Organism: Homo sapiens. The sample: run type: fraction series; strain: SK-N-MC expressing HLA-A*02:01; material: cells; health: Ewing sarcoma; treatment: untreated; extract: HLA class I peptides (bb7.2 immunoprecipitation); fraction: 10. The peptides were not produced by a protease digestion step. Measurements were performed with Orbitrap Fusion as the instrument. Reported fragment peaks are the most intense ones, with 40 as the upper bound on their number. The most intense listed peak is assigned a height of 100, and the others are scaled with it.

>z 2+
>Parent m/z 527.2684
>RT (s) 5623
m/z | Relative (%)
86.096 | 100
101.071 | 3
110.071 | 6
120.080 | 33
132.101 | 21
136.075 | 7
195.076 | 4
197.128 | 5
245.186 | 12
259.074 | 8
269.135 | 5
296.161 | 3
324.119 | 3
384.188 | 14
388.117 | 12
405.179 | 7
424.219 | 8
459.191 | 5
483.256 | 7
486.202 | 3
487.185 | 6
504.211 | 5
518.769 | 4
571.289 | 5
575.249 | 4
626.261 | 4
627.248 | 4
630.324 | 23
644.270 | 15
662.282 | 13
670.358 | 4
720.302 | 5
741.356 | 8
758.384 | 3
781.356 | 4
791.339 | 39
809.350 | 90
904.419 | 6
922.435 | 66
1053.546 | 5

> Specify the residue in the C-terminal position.
Leucine or isoleucine, L/I.

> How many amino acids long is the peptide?
Residues: 9.

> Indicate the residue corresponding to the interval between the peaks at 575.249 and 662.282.
The residue matching the gap of 87.033 is serine (S), residue mass 87.032.

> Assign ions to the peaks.
132.101: y1+ +L
245.186: y2+ +L
504.211: b4+
575.249: b5+ +A
662.282: b6+ +S
809.350: b7+ +F
922.435: b8+ +L
259.074: b2-NH3+
388.117: b3-NH3+
486.202: b4-H2O+
487.185: b4-NH3+
644.270: b6-H2O+
791.339: b7-H2O+
904.419: b8-H2O+
101.071: a1+
781.356: a7+
86.096: imm L/I
120.080: imm F

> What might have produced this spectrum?
QM[+15.9949]EVASFLL (99%)

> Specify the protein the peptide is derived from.
Cell division cycle protein 20 homolog (CDC20, Q12834), residues 87 to 95.

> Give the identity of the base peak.
The ion imm L/I gives the peak at m/z 86.096; it corresponds to the immonium ion of leucine or isoleucine.

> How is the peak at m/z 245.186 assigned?
Peak at m/z 245.186, assigned y2+: the last 2 residues (LL), charge 1+.

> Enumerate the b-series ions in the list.
b4, b5, b6, b7 and b8.